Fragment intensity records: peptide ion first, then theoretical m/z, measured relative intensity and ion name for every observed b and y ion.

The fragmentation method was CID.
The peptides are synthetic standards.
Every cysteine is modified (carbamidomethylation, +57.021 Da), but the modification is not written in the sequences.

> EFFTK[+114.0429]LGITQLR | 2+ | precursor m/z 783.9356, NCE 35
277.118 4.0% "b2+"; 288.203 8.0% "y2+"; 344.211 3.0% "y6++"; 416.262 14.0% "y3+"; 424.187 5.0% "b3+"
517.309 72.0% "y4+"; 521.822 6.0% "y8++"; 525.234 3.0% "b4+"; 572.346 16.0% "y9++"; 630.393 16.0% "y5+"
640.338 1.0% "b10++"; 645.880 25.0% "y10++"; 687.415 100.0% "y6+"; 696.880 1.0% "b11++"; 719.414 5.0% "y11++"
767.372 24.0% "b5+"; 800.499 55.0% "y7+"; 880.456 23.0% "b6+"; 937.478 6.0% "b7+"; 1042.637 13.0% "y8+"
1050.562 24.0% "b8+"; 1143.684 11.0% "y9+"; 1151.609 5.0% "b9+"; 1279.668 4.0% "b10+"; 1290.753 2.0% "y10+"
1392.752 7.0% "b11+"

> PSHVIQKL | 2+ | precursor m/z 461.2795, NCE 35
185.092 9.0% "b2+"; 260.197 27.0% "y2+"; 300.708 6.0% "y5++"; 322.151 12.0% "b3+"; 331.685 3.0% "b6++"
369.237 95.0% "y6++"; 388.255 13.0% "y3+"; 395.732 100.0% "b7++"; 412.753 26.0% "y7++"; 421.219 36.0% "b4+"
501.340 33.0% "y4+"; 534.303 33.0% "b5+"; 600.408 37.0% "y5+"; 662.362 60.0% "b6+"; 737.467 28.0% "y6+"
790.457 11.0% "b7+"; 824.499 8.0% "y7+"

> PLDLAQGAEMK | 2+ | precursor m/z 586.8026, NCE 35
211.144 13.0% "b2+"; 278.153 15.0% "y2+"; 326.171 39.0% "b3+"; 407.196 7.0% "y3+"; 439.255 21.0% "b4+"
478.233 5.0% "y4+"; 481.734 1.0% "y9++"; 510.292 17.0% "b5+"; 535.254 33.0% "y5+"; 538.276 2.0% "y10++"
638.351 18.0% "b6+"; 663.313 30.0% "y6+"; 695.372 2.0% "b7+"; 734.350 56.0% "y7+"; 766.409 5.0% "b8+"
847.434 25.0% "y8+"; 895.452 20.0% "b9+"; 962.461 100.0% "y9+"; 1026.492 6.0% "b10+"; 1075.545 11.0% "y10+"

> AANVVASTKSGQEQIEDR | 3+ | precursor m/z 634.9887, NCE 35
257.124 7.0% "b3+"; 290.146 2.0% "y2+"; 356.193 18.0% "b4+"; 419.188 9.0% "y3+"; 455.261 17.0% "b5+"
487.731 1.0% "y8++"; 526.298 10.0% "b6+"; 531.247 6.0% "y9++"; 532.273 6.0% "y4+"; 557.796 3.0% "b12++"
595.294 16.0% "y10++"; 613.330 4.0% "b7+"; 622.318 4.0% "b13++"; 645.818 5.0% "y11++"; 660.331 4.0% "y5+"
686.347 7.0% "b14++"; 689.334 36.0% "y12++"; 714.378 3.0% "b8+"; 724.852 45.0% "y13++"; 742.889 10.0% "b15++"
774.387 100.0% "y14++"; 789.374 4.0% "y6+"; 807.410 1.0% "b16++"; 823.921 8.0% "y15++"; 842.473 2.0% "b9+"
880.942 12.0% "y16++"; 929.505 1.0% "b10+"; 1061.486 2.0% "y9+"

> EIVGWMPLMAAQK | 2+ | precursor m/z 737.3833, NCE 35
243.134 3.0% "b2+"; 342.202 4.0% "b3+"; 346.208 3.0% "y3+"; 399.224 3.0% "b4+"; 417.246 9.0% "y4+"
538.275 2.0% "y9++"; 548.286 5.0% "y5+"; 566.786 35.0% "y10++"; 585.303 21.0% "b5+"; 616.320 45.0% "y11++"
661.370 1.0% "y6+"; 672.862 1.0% "y12++"; 716.344 31.0% "b6+"; 758.423 100.0% "y7+"; 889.463 96.0% "y8+"
926.480 2.0% "b8+"; 1057.521 8.0% "b9+"; 1075.543 18.0% "y9+"; 1128.558 6.0% "b10+"; 1132.564 37.0% "y10+"
1199.595 3.0% "b11+"; 1231.633 11.0% "y11+"; 1327.654 3.0% "b12+"

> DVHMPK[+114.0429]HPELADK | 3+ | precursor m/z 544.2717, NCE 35
215.103 7.8% "b2+"; 242.105 2.0% "b4++"; 262.140 5.9% "y2+"; 288.155 2.0% "y5++"; 333.177 3.9% "y3+"
336.682 23.5% "y6++"; 352.162 43.2% "b3+"; 405.211 5.9% "y7++"; 446.261 9.8% "y4+"; 480.229 39.2% "b7++"
483.202 21.6% "b4+"; 526.280 72.6% "y8++"; 528.756 21.6% "b8++"; 575.304 98.1% "y5+"; 580.255 2.0% "b5+"
593.277 3.9% "b9++"; 640.327 100.0% "y10++"; 649.819 5.9% "b10++"; 672.356 47.1% "y6+"; 685.338 21.6% "b11++"
708.856 23.5% "y11++"; 742.851 45.1% "b12++"; 758.390 9.8% "y12++"; 809.415 5.9% "y7+"; 822.393 3.9% "b6+"
959.452 7.8% "b7+"